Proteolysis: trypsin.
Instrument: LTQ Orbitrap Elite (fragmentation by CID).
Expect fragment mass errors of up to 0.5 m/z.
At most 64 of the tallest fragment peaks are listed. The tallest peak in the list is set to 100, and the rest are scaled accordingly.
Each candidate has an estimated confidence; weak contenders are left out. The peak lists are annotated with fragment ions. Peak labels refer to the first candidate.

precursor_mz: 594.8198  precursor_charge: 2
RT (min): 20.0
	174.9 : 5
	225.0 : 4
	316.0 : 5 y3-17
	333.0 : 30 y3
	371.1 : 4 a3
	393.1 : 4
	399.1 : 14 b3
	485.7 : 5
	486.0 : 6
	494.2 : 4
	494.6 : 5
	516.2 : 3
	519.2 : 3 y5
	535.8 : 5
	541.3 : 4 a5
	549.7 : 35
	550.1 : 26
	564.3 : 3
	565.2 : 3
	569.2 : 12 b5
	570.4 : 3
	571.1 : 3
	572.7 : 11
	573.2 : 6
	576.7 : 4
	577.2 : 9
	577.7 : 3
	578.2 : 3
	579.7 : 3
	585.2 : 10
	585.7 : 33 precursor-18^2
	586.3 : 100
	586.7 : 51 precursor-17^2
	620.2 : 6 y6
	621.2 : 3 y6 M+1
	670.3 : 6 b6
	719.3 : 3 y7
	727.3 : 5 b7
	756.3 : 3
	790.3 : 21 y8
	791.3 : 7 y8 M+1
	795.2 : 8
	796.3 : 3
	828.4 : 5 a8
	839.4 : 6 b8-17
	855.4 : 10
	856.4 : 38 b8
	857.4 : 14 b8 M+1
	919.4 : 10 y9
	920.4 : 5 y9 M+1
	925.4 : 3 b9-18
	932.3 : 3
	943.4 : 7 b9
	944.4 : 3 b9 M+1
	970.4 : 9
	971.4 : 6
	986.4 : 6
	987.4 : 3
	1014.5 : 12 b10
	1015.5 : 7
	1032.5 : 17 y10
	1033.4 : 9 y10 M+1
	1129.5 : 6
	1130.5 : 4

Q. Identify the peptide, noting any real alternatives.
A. RIEAVTGESAR (prob. 99%)